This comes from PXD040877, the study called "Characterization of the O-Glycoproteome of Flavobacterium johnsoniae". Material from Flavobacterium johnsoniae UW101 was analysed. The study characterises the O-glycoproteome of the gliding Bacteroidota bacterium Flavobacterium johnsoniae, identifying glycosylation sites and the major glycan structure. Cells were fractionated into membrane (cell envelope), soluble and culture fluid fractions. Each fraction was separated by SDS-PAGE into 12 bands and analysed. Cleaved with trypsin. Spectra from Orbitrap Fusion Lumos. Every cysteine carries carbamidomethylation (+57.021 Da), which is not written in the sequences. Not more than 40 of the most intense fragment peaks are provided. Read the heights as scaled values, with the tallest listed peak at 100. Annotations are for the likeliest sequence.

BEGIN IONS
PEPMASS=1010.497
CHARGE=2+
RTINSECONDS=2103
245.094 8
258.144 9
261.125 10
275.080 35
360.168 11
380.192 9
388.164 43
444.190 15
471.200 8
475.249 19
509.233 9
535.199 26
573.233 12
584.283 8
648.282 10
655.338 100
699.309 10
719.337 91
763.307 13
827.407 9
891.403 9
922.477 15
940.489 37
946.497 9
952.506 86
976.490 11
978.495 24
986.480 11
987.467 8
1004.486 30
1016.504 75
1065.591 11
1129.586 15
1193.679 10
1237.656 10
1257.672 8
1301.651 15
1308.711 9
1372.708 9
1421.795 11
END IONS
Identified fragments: [(245.09, "int. PM[Oxidation]"), (258.14, "y2-H2O"), (261.13, "int. LM[Oxidation]"), (275.08, "b2"), (360.17, "a3"), (388.16, "b3"), (444.19, "int. PM[Oxidation]AQ"), (471.20, "b4-CH4SO"), (475.25, "y4"), (535.20, "b4"), (573.23, "int. PM[Oxidation]AQE"), (584.28, "b5-CH4SO"), (648.28, "b5"), (655.34, "y6-CH4SO"), (699.31, "b6-CH4SO"), (719.34, "y6"), (763.31, "b6"), (827.41, "b7-CH4SO"), (891.40, "b7"), (940.49, "b8-CH4SO"), (952.51, "y9-CH4SO"), (976.49, "a8"), (978.50, "precursor-CH4SO 2+"), (986.48, "b8-H2O"), (987.47, "b8-NH3"), (1004.49, "b8"), (1016.50, "y9"), (1065.59, "y10-CH4SO"), (1129.59, "y10"), (1193.68, "y11-CH4SO"), (1237.66, "b11-CH4SO"), (1257.67, "y11"), (1301.65, "b11"), (1308.71, "y12-CH4SO"), (1372.71, "y12"), (1421.80, "y13-CH4SO")]
Suggested sequence: CNLM[Oxidation]LDKIPTVPM[Oxidation]AQEK - 99%
PTMs: oxidation on M4 and oxidation on M13; Molecular formula: C85H146N22O28S3; Theoretical neutral mass: 2018.9839 Da; Intensity explained: 95%; Bonds covered: 9 of 16; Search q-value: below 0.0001; Protein: RagB/SusD domain protein (Fjoh_4815, A5FAF6); Taxon: Flavobacterium johnsoniae; Residues the ladder does not order: C1-N2, P9-V11, P12-M13, A14-K17